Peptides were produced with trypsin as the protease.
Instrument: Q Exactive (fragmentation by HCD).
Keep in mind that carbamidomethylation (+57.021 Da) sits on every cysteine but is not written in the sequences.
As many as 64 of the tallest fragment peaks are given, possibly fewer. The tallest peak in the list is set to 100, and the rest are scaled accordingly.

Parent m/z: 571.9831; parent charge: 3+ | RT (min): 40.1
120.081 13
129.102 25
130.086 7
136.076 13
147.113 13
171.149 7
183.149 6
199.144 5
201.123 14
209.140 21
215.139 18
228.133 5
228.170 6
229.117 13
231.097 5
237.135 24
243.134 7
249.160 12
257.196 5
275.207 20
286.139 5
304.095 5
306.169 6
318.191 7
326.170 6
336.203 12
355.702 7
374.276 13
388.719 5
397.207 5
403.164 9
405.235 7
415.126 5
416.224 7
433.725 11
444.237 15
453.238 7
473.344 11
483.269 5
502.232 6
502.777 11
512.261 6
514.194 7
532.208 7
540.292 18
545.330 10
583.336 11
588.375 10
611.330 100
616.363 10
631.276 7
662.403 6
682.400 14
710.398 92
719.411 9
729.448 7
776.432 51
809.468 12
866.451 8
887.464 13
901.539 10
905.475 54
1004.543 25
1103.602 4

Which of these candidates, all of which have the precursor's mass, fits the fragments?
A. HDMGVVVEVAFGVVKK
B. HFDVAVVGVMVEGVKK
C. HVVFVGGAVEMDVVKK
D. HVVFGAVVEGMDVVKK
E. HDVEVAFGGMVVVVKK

Answer: D, HVVFGAVVEGMDVVKK. Matched b and y ions by option: 4 for A, 3 for B, 9 for C, 23 for D and 4 for E.

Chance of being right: 99%
Fragment ions: immonium F (120.081), y1-H2O (129.102), y1-NH3 (130.086), y1 (147.113), internal VV-CO (171.149), internal VV (199.144), internal VE-CO (201.123), a2 (209.140), internal GAV (228.133), internal VK (228.170), internal VE (229.117), b2 (237.135), y2-H2O (257.196), y2 (275.207), internal VEG (286.139), internal GMD (304.095), b6(2+) (306.169), b3-H2O (318.191), b3 (336.203), b7(2+) (355.702), y3 (374.276), y7(2+) (388.719), internal GMDV (403.164), b8(2+) (405.235), y8-H2O(2+) (444.237), y8(2+) (453.238), y4 (473.344), b4 (483.269), y9(2+) (502.777), b5 (540.292), a6 (583.336), y5 (588.375), b6 (611.330), a7 (682.400), b7 (710.398), y6 (719.411), y7 (776.432), b8 (809.468), y8-H2O (887.464), y8 (905.475), y9 (1004.543), y10 (1103.602)